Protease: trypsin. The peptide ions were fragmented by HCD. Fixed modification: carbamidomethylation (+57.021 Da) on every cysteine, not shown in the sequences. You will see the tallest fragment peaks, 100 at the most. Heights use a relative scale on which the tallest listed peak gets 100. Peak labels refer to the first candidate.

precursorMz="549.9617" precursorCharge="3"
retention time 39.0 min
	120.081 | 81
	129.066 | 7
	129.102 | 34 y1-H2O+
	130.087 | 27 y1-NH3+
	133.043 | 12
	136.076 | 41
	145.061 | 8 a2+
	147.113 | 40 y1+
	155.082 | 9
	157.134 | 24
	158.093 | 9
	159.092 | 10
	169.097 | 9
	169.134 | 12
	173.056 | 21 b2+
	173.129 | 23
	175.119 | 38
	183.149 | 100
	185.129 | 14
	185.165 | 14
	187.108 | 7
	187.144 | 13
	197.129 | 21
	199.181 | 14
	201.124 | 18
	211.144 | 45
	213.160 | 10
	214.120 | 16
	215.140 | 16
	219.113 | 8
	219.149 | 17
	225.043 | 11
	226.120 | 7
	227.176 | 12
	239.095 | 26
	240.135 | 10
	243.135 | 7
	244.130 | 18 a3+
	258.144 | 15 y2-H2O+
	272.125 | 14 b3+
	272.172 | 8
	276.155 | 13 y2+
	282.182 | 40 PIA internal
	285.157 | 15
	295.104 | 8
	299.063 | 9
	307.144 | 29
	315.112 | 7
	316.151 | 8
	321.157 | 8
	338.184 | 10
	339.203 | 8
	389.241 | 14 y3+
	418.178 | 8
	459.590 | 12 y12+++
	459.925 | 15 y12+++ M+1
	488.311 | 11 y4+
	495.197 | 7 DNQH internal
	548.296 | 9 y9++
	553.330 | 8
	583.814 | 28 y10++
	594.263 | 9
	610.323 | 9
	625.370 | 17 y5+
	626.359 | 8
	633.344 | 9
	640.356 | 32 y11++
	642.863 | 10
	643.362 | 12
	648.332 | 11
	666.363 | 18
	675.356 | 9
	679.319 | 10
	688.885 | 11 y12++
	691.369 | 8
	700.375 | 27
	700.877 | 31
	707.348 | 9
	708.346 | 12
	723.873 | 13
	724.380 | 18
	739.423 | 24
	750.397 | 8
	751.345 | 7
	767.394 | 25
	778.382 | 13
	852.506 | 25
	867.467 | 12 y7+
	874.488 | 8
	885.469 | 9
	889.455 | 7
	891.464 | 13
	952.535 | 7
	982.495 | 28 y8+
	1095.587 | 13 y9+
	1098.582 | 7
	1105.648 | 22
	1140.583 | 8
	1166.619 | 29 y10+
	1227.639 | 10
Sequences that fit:
* DGVPIAIDNQHVIEK	high, 99%
Modified residues: none
Formula: C72H118N20O24
Calculated mass: 1646.8628 Da
Matched intensity: 28%
Cleavages seen: 12 of 14
Precursor neutral mass: 1646.863 Da
Stretches of unproven order: D1-G2, N9-Q10